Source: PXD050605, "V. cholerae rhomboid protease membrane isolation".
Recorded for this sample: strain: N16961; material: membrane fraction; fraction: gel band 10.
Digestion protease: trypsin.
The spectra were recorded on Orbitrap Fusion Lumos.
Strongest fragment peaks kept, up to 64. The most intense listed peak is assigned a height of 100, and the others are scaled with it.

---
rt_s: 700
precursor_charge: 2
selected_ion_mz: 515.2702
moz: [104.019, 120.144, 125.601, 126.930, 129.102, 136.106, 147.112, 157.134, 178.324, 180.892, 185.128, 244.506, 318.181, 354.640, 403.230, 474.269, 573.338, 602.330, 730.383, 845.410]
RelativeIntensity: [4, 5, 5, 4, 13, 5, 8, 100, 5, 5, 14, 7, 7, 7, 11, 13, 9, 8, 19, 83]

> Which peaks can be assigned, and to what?
129.102 is y1-H2O, 147.112 is y1, 157.134 is a2, 185.128 is b2, 403.230 is y4, 474.269 is y5, 602.330 is y6, 730.383 is y8, 845.410 is y9

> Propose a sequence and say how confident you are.
AIDGAQAAANK
Est. probability: 0.99

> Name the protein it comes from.
Lipoprotein (VC_A0421, Q9KME0), residues 23 to 33.